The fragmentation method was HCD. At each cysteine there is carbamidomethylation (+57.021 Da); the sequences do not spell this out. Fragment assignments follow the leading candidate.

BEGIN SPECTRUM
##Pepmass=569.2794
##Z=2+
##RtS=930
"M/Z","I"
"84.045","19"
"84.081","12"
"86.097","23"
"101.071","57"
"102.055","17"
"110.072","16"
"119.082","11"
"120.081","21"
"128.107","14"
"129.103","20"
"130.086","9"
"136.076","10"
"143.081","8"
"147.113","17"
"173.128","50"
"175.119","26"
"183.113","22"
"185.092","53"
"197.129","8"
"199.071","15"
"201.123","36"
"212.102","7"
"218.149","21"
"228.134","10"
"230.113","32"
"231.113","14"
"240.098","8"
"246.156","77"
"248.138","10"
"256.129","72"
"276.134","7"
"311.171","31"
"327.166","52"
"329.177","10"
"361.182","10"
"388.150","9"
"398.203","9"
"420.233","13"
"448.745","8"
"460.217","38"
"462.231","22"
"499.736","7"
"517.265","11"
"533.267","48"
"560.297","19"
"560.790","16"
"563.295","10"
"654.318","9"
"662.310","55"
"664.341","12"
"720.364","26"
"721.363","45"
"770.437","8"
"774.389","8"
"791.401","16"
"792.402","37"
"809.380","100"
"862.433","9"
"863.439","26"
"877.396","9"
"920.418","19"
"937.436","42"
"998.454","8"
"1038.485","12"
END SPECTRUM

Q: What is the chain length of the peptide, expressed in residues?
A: Number of residues: 10.

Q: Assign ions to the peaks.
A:
Imm-E-H2O: 84.045
Imm-Q: 101.071
Imm-E: 102.055
Imm-F: 120.081
a2: 173.128
y1: 175.119
b2-H2O: 183.113
b2: 201.123
TQ-H2O internal: 212.102
TQ internal: 230.113
y2: 246.156
QF-CO internal: 248.138
QF internal: 276.134
b3-H2O: 311.171
y3: 361.182
y8-H2O^2+: 460.217
y4: 462.231
y5: 533.267
y6: 662.310
y7: 809.380
y8-NH3: 920.418
y8: 937.436
y9: 1038.485

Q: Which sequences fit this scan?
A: VTQFEATDAR (almost certain)

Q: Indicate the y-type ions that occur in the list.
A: y1, y2, y3, y4, y5, y6, y7, y8 and y9.

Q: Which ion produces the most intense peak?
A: The ion y7 accounts for m/z 809.380: the last 7 residues (FEATDAR), charge 1+.